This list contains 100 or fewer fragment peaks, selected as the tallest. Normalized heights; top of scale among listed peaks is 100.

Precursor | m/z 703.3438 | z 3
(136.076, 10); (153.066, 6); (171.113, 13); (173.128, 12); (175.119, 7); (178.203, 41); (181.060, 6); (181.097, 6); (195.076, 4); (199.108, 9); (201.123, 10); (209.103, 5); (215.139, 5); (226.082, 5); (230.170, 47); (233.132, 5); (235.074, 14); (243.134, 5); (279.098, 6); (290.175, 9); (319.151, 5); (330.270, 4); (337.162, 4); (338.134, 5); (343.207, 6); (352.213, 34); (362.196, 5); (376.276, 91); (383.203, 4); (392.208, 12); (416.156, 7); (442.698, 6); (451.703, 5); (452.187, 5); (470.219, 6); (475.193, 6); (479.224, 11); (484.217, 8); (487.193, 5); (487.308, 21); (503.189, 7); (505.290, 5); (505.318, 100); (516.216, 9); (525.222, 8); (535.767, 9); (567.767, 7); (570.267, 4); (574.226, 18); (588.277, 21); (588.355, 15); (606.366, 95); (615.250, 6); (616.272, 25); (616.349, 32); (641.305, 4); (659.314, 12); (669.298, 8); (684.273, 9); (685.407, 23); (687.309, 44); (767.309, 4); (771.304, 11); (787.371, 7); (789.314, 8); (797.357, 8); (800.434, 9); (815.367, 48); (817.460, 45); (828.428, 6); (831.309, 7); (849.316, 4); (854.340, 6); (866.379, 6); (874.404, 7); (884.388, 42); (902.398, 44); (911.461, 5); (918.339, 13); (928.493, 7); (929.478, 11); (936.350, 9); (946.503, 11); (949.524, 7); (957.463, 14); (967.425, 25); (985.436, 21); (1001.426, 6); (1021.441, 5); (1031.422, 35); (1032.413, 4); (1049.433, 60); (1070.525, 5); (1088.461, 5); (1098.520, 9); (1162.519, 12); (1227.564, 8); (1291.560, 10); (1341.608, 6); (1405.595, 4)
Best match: LSYDHAQSM(ox)IENPTEK(tmt)
Estimated probability: 99%
Formula: C87[13C]4H143N22[15N]O32S; Bonds covered: 12 of 15; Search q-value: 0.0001; Species: Mus musculus; Measured neutral mass: 2107.010 Da; Stretches of unproven order: L1-S2, Y3-H5
Fragment annotation: 136.076 -> immonium Y, 171.113 -> internal-PT-CO, 173.128 -> a2, 181.097 -> internal-PT-H2O, 199.108 -> internal-PT, 201.123 -> b2, 209.103 -> internal-HA, 215.139 -> internal-IE-CO, 230.170 -> cleaved tag, 235.074 -> internal-SM(ox), 243.134 -> internal-IE, 279.098 -> internal-YD, 337.162 -> internal-HAQ, 343.207 -> y4-H2O^2, 352.213 -> y4^2, 376.276 -> y1, 416.156 -> internal-YDH, 442.698 -> b8-H2O^2, 451.703 -> b8^2, 452.187 -> internal-DHAQ, 487.193 -> internal-YDHA, 487.308 -> y2-H2O, 503.189 -> internal-SYDH, 505.318 -> y2, 516.216 -> b9-H2O^2, 525.222 -> b9^2, 588.277 -> a5, 588.355 -> y3-H2O, 606.366 -> y3, 616.272 -> b5, 659.314 -> a6, 669.298 -> b6-H2O, 685.407 -> y4-H2O, 687.309 -> b6, 787.371 -> a7, 797.357 -> b7-H2O, 800.434 -> y5-NH3, 815.367 -> b7, 817.460 -> y5, 874.404 -> a8, 884.388 -> b8-H2O, 902.398 -> b8, 928.493 -> y6-H2O, 929.478 -> y6-NH3, 946.503 -> y6, 985.436 -> b9-CH4SO, 1021.441 -> a9, 1031.422 -> b9-H2O, 1032.413 -> b9-NH3, 1049.433 -> b9, 1098.520 -> b10-CH4SO, 1162.519 -> b10, 1227.564 -> b11-CH4SO, 1291.560 -> b11, 1341.608 -> b12-CH4SO, 1405.595 -> b12

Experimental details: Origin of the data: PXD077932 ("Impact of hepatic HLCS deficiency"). Species: Mus musculus. Recorded for this sample: run type: fraction series; material: liver; genotype: Hlcs floxed; time: 24 h fasted; tmt mix: eGFP-injected control and iCre-injected Hlcs liver knockout; fraction: 9. Digested with trypsin. Measured on Orbitrap Fusion Lumos (HCD).